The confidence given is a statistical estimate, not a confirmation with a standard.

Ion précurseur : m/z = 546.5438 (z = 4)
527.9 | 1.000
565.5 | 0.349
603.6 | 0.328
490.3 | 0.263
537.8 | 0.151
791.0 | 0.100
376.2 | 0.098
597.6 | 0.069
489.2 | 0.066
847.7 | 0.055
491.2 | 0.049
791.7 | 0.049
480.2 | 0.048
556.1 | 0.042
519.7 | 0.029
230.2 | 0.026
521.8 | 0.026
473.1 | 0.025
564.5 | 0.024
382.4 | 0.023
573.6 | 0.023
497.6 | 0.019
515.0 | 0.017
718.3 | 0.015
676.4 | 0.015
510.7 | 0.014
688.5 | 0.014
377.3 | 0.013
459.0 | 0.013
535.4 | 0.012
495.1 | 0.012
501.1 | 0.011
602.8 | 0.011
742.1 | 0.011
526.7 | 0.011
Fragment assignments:
ion	m/z
y1+	376.2
y1+ isotope	377.3
b4++	480.2
y2+	490.3
y2+ isotope	491.2
y6++	519.7
b9+++	527.9
b10+++	565.5
b6++	573.6
b11+++ or y3+	603.6
b9++	791.0
b10++	847.7
Possible peptides:
1. (+229.16)-RK(+229.16)SEGEC(+57.02)C(+57.02)DLNK(+229.16) | 99%
Modified residues: a TMT 6/10/11-plex tag on the N-terminus, a TMT 6/10/11-plex tag on K2, carbamidomethylation on C7, carbamidomethylation on C8 and a TMT 6/10/11-plex tag on K12; Monoisotopic mass: 2182.1443 Da; Error: +0.8 ppm; Cleavages seen: 5 of 11; Protein's organism: Saccharomyces cerevisiae; Residues the ladder does not order: R1-E4, G5-E6, C7-D9

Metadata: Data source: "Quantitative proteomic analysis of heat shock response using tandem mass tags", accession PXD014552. Source organism: Saccharomyces cerevisiae. Sample details: run type: fraction series; method: TMT 2-plex, multinotch SPS-MS3, Orbitrap Fusion; fraction: super-fraction 2. Fragment masses are of low resolution, good to about 0.5 m/z.